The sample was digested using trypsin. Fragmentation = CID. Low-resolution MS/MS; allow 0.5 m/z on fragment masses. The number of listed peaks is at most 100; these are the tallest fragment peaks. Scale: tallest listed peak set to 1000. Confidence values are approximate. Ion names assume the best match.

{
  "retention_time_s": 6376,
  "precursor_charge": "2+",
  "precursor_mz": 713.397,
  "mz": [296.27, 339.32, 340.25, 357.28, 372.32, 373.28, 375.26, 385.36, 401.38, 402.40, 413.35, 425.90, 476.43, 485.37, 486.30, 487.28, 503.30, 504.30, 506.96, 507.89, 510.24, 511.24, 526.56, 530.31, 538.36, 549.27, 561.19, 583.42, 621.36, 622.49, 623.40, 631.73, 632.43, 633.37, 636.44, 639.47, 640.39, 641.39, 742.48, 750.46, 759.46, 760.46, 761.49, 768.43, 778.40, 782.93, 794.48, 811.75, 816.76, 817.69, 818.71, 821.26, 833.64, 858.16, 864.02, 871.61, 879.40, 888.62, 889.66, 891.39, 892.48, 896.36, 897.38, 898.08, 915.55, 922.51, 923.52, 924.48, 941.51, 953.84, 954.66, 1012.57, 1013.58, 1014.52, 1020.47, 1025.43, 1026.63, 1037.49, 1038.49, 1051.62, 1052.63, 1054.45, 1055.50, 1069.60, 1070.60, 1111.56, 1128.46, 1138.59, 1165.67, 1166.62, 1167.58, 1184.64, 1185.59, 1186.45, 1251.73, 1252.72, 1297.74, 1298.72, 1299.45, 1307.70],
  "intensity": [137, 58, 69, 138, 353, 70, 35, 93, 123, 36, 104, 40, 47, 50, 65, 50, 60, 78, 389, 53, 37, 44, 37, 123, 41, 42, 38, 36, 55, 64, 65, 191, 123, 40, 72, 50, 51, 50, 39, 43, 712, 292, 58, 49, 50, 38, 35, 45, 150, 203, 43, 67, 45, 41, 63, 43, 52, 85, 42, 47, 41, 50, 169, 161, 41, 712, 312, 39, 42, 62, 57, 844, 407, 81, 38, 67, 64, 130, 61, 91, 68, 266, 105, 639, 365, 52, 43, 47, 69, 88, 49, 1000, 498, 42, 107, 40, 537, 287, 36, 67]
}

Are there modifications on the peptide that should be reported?
Negative.

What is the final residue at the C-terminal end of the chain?
Arginine [R].

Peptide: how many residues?
Number of residues: 11.

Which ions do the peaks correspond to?
401.38 y3 +LLR, 530.31 y4 +E, 759.46 y6 +TQ, 922.51 y7 +Y, 1069.60 y8 +F, 1184.64 y9 +D, 1297.74 y10 +L, 357.28 b3 +KLD, 504.30 b4 +F, 768.43 b6 +YT, 1025.43 b8 +QE, 1138.59 b9 +L, 1251.73 b10 +L, 742.48 y6-NH3, 1051.62 y8-H2O, 1166.62 y9-H2O, 339.32 b3-H2O, 340.25 b3-NH3, 486.30 b4-H2O, 750.46 b6-H2O, 879.40 b7-NH3, 402.40 y3 isotope, 760.46 y6 isotope, 923.52 y7 isotope, 1070.60 y8 isotope, 1185.59 y9 isotope, 1252.72 b10 isotope, 1298.72 y10 isotope

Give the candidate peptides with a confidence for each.
KLDFYTQELLR (confidence 90%)

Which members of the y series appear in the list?
y3, y4, y6, y7, y8, y9 and y10.